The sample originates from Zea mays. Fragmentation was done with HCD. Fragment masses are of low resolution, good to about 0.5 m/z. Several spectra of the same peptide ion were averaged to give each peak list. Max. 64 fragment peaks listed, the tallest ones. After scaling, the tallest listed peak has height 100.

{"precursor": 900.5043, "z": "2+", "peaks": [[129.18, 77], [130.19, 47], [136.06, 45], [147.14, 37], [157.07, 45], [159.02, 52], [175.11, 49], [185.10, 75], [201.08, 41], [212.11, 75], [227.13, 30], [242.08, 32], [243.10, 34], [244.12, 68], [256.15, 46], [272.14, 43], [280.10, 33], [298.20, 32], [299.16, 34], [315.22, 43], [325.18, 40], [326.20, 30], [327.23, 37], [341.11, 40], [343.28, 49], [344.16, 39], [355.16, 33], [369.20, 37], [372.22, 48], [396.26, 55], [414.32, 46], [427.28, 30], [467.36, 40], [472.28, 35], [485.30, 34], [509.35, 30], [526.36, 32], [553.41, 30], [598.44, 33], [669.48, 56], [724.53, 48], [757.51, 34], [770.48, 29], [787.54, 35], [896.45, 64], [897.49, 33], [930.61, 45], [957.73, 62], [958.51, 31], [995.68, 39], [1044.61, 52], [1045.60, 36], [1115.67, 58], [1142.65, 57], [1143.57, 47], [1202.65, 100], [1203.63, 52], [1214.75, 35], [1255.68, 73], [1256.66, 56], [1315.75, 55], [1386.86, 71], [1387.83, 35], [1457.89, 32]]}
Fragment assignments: 129.18 -> y_1-H2O, 147.14 -> y_1, 159.02 -> b_2, 212.11 -> b_3-H2O, 244.12 -> y_2, 325.18 -> b_4-H2O, 343.28 -> b_4, 372.22 -> y_3, 396.26 -> b_5-H2O, 414.32 -> b_5, 467.36 -> y_4-H2O or b_6-H2O, 485.30 -> b_6 or y_4, 598.44 -> b_7, 669.48 -> y_6, 930.61 -> y_8, 1115.67 -> y_10, 1202.65 -> y_11, 1203.63 -> y_11 isotope, 1315.75 -> y_12, 1386.86 -> y_13, 1387.83 -> y_13 isotope, 1457.89 -> y_14
Ranking:
  ASALAALSNAFNPSLKPK (99%)
Chemical formula: C81H134N22O24
Matched intensity: 40%
Backbone bonds with an ion: 11 of 17